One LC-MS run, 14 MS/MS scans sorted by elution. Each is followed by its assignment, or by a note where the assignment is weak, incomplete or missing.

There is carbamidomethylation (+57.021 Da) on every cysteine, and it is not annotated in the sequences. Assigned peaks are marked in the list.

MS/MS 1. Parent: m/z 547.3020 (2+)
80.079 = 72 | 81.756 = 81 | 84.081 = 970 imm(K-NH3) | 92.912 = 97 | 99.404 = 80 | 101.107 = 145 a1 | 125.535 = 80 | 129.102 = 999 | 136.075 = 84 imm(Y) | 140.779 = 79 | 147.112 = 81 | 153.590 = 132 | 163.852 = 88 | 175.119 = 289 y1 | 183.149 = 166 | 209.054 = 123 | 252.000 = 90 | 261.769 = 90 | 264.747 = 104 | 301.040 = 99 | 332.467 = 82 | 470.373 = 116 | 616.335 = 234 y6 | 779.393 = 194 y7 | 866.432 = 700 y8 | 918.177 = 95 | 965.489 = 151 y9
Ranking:
1. KVSYGVGVER, probability 99%

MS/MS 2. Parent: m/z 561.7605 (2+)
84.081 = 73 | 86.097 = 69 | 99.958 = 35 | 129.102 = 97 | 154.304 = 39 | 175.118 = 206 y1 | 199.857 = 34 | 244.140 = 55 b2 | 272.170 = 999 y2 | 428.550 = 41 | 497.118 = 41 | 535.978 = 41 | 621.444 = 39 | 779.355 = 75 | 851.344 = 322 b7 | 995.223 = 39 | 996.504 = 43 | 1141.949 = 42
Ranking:
1. SRESEFDPR, probability 90%

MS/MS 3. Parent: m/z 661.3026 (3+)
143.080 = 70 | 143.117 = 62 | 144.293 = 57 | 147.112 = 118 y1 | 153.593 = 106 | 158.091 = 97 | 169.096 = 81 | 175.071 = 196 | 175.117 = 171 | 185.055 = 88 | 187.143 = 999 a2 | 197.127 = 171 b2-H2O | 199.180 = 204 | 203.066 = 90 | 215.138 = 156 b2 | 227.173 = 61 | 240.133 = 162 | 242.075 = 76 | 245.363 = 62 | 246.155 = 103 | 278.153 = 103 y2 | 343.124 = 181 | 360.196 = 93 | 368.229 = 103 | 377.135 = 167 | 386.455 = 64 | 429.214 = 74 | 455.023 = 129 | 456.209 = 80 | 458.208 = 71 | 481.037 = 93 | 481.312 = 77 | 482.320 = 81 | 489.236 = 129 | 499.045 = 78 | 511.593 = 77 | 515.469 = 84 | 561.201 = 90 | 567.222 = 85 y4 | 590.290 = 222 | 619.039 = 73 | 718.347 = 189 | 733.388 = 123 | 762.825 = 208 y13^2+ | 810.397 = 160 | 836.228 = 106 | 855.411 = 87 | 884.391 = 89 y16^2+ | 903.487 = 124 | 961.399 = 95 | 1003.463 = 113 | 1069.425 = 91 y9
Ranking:
1. TIAATPVVCSKGDDCEMK, probability 90%

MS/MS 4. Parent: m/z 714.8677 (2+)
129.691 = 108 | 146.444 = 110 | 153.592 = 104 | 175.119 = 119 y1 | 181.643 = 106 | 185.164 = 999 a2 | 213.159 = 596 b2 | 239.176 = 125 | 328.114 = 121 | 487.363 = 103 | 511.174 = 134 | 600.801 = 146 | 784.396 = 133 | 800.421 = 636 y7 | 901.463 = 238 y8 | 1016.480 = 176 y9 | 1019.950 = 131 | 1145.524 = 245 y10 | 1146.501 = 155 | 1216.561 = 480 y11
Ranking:
1. IVAEDTPEQLSAR, probability 90%

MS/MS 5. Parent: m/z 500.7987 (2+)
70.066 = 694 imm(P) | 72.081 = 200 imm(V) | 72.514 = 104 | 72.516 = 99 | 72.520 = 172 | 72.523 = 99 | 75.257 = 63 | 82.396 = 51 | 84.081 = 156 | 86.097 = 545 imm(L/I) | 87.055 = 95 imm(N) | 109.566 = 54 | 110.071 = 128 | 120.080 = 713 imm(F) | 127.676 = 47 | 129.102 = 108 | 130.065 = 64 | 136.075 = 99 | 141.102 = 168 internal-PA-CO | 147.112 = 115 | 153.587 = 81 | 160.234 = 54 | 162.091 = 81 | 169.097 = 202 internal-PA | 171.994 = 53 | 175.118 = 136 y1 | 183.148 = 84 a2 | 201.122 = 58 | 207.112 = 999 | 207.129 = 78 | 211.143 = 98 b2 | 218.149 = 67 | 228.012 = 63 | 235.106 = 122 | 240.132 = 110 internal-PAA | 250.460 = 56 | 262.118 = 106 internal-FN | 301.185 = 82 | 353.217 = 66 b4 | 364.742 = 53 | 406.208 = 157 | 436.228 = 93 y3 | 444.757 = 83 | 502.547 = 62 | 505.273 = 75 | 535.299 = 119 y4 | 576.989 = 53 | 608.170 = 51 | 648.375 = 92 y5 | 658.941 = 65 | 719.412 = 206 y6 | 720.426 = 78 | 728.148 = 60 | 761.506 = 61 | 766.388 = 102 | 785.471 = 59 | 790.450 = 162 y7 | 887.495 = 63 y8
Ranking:
1. LPAALVFNR, probability 99%

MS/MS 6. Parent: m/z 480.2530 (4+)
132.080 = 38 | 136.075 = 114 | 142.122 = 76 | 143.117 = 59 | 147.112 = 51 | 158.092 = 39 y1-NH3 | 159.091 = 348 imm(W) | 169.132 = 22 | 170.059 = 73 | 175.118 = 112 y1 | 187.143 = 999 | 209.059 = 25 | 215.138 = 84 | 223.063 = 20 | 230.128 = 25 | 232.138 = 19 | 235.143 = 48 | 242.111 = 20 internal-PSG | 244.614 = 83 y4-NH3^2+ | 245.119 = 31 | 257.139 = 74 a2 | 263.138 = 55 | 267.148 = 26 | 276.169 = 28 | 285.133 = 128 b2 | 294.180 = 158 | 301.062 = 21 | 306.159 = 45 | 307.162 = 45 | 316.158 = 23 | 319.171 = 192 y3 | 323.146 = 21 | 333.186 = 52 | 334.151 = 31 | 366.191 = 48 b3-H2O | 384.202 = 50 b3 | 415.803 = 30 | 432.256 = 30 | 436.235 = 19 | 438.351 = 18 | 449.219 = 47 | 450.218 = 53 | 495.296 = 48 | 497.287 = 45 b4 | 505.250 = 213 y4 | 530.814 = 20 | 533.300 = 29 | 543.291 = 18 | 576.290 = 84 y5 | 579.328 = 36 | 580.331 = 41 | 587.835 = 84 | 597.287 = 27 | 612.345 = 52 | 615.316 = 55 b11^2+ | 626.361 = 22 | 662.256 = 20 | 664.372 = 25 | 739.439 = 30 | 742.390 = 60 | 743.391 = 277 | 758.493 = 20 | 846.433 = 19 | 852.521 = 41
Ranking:
1. HFVIKPSGFSELAWGSR, probability 99%

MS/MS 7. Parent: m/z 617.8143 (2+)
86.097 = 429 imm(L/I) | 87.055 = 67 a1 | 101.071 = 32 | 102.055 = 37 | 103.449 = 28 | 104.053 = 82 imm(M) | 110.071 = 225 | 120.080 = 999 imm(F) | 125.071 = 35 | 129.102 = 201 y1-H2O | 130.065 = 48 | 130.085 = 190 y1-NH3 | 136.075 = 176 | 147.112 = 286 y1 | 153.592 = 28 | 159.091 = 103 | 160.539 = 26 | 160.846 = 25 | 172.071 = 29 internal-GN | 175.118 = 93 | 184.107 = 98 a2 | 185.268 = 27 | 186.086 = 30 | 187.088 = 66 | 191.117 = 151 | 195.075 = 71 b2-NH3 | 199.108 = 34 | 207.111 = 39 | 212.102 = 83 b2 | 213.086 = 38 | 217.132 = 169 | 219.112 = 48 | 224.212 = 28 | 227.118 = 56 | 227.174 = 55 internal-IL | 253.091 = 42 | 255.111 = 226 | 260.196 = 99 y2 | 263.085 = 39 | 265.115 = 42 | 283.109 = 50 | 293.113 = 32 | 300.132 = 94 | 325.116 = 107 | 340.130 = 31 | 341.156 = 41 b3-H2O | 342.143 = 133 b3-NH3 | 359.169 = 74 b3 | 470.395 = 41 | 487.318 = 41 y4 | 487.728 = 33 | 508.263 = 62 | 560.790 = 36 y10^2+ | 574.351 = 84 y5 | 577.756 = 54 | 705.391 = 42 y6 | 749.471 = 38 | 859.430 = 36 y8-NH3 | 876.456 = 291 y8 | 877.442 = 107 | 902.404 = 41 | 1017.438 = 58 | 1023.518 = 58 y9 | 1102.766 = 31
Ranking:
1. NPFGNMSNILK, probability 99%

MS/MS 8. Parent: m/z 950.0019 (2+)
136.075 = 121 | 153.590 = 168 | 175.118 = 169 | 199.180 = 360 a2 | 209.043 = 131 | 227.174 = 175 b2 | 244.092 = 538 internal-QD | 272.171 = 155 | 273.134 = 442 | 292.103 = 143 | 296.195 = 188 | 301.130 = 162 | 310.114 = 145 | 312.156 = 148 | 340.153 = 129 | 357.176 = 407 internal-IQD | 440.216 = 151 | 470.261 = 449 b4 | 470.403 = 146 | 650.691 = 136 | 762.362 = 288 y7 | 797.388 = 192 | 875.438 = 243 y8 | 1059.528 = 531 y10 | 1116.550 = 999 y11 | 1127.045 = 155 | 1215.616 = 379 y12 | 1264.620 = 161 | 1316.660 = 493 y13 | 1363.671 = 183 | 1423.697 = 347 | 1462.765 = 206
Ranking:
1. IIQDLTVGPSLGQDSIDK, probability 90%

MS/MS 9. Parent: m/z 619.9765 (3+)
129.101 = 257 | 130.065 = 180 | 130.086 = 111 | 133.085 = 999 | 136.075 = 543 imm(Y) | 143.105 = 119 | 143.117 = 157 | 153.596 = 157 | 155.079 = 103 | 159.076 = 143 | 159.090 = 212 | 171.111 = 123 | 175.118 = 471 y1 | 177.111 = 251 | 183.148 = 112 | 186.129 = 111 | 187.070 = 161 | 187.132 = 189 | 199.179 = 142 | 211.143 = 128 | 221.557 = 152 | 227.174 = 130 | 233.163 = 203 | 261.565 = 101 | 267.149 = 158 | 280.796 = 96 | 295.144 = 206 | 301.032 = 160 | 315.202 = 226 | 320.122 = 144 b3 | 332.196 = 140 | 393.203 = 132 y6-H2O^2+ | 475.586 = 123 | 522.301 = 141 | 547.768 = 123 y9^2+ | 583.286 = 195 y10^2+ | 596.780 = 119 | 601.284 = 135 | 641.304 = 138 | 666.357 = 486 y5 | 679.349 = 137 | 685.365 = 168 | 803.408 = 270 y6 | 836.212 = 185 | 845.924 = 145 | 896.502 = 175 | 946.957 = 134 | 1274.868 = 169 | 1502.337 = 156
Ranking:
1. GDFFLLAGAYHTVYQR, probability 90%

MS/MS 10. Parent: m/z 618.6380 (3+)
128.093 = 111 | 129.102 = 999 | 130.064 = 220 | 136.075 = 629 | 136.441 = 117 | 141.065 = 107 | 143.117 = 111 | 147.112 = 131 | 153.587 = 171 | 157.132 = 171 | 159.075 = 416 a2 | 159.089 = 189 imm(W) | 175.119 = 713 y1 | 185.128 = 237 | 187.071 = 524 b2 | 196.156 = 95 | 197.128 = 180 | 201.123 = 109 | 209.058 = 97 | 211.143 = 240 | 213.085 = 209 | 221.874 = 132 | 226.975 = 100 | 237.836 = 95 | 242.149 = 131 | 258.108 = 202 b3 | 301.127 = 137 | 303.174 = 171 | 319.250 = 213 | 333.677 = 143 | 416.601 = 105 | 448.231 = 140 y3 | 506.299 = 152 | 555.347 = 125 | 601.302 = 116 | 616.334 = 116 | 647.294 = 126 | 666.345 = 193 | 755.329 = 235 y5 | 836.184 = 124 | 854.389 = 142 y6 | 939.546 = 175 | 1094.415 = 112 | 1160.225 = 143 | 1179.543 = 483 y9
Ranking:
1. DAAAAFKPDLVCFSWR, probability 90%

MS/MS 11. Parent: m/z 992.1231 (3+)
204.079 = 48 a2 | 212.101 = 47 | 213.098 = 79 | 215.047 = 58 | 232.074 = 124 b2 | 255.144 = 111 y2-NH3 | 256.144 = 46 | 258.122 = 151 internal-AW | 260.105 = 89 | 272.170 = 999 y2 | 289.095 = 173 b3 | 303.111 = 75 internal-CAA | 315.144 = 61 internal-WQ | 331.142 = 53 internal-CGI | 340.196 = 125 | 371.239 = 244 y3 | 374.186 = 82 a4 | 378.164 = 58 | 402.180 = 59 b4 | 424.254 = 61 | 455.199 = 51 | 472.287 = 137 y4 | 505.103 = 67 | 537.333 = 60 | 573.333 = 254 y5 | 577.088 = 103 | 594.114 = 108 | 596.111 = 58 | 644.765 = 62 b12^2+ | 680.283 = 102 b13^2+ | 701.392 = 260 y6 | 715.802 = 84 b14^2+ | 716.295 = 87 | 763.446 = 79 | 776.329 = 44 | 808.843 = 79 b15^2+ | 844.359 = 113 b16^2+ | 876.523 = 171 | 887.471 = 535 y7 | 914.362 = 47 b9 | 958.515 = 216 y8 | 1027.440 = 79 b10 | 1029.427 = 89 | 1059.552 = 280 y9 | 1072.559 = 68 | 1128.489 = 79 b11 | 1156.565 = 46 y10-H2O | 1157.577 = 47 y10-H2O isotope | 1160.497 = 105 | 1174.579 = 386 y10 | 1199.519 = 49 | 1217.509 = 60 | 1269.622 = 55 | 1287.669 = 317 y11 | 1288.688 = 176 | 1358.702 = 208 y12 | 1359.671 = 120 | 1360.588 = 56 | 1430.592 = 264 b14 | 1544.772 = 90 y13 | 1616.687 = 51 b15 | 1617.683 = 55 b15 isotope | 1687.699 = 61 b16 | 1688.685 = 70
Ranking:
1. ACGICGASHLTCAAWALDTAWQTTVPR, probability 99%

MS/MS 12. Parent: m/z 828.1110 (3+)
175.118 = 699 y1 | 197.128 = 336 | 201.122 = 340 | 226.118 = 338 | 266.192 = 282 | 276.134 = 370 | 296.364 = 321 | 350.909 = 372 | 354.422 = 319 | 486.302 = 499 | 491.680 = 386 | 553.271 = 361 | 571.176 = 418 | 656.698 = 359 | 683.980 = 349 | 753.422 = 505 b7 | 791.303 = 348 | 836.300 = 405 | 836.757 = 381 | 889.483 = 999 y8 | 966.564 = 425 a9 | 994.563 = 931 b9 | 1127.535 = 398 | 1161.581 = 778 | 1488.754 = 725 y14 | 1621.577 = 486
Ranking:
1. RLSPADLLQPVMGTNPALQAFSR, probability 60%
2. something else, probability 40%

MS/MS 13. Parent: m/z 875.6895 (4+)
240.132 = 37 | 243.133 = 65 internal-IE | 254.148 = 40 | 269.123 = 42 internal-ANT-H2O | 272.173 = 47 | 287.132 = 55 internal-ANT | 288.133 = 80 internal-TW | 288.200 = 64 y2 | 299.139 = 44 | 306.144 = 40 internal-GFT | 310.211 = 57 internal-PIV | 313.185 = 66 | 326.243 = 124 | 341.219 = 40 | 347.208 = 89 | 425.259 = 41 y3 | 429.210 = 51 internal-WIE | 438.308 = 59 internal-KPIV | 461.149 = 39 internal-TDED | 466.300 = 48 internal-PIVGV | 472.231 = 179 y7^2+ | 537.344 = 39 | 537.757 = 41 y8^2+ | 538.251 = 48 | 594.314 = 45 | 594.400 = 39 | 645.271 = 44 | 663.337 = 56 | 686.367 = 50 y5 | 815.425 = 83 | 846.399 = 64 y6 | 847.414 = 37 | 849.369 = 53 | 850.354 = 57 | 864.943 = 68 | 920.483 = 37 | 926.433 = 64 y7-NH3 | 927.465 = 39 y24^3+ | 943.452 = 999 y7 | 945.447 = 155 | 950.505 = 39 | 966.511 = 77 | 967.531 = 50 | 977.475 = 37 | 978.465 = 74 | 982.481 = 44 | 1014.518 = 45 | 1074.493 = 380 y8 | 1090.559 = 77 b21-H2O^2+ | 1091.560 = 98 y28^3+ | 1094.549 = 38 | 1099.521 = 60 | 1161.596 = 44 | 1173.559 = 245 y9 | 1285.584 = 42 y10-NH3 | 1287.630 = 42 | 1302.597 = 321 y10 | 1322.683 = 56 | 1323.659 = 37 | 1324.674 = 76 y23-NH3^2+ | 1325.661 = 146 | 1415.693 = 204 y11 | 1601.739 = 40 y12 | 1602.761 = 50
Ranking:
1. AVGFTDEDLAKPIVGVANTWIEVMPCNFHLR, probability 90%

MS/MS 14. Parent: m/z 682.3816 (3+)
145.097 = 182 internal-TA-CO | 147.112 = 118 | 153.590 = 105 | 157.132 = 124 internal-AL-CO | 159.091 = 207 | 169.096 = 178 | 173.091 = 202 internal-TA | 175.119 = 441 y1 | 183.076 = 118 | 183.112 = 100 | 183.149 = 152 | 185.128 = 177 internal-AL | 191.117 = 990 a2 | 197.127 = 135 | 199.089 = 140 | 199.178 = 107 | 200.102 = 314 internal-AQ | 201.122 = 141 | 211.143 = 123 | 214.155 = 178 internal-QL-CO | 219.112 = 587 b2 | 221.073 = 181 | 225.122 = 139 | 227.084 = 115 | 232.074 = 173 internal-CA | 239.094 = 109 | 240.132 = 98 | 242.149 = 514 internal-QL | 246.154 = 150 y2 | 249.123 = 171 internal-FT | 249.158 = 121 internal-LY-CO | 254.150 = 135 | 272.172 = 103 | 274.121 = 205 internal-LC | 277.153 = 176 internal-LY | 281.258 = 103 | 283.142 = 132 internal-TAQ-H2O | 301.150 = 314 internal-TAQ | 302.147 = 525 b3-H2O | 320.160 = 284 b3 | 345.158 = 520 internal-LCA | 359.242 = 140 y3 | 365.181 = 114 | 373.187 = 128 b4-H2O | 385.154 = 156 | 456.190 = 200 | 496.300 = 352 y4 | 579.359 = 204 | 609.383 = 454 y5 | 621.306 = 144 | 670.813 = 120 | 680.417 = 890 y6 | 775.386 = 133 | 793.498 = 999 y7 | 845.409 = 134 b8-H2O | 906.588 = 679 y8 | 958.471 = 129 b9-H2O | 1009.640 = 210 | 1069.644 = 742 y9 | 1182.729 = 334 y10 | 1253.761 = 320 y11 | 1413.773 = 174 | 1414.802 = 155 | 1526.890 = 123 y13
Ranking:
1. AFTAQLCALYLLALHLAR, probability 99%

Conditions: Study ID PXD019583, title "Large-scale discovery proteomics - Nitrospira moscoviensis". The sample originates from Nitrospira moscoviensis. Recorded for this sample: run type: fraction series; strain: M-1; genome: NZ_CP011801.1; material: cells; medium: NOB mineral salts medium with nitrite; setting: membrane bioreactor, steady state; extract: soluble protein fraction, high pH reversed-phase fractionated; fraction: high pH fraction 8. Digested with trypsin. Data acquired on Q Exactive.